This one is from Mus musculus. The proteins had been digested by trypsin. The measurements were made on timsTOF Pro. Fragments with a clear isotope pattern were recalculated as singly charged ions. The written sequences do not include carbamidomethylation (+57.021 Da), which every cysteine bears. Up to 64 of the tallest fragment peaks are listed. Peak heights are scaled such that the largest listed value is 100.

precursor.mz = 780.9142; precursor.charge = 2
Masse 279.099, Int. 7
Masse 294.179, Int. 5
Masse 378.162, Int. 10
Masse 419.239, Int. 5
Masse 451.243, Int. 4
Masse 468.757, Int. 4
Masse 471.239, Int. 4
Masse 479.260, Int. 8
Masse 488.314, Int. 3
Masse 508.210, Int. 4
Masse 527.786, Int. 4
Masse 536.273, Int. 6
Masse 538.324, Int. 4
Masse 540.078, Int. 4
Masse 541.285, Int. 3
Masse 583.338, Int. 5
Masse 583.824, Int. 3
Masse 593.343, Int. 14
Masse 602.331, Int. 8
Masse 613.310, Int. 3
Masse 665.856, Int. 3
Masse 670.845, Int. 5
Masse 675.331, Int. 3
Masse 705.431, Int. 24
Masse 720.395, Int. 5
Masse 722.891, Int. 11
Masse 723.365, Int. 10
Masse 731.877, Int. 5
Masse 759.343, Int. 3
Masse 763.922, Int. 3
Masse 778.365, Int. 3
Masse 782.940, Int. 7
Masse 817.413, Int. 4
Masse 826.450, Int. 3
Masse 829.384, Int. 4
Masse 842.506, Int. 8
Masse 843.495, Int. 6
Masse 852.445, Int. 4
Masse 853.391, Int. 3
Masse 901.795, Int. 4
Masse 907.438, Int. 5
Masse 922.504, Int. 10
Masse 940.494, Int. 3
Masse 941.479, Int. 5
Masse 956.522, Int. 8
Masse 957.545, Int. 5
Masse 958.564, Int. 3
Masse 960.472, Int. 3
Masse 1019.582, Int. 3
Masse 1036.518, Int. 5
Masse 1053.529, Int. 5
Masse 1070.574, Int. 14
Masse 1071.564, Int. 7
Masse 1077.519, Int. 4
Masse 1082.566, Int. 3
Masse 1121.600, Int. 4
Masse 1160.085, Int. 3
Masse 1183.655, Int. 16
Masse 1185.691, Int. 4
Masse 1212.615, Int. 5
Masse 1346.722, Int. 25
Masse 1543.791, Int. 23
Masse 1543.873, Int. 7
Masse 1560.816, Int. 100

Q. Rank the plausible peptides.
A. VDYLNNHLLQGFK [99%]

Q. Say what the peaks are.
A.
| m/z | ion |
|---|---|
| 294.18 | y2+ |
| 479.26 | y4+ |
| 705.43 | y6+ |
| 956.52 | y8+ |
| 1070.57 | y9+ |
| 1183.66 | y10+ |
| 1346.72 | y11+ |
| 378.16 | b3+ |
| 1082.57 | b9+ |
| 1053.53 | y9-NH3+ |
| 583.82 | y10-NH3++ |
| 1560.82 | parent+ |

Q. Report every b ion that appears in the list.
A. b3 and b9.

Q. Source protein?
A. Alpha-2-HS-glycoprotein (Ahsg, P29699), residues 45 to 57.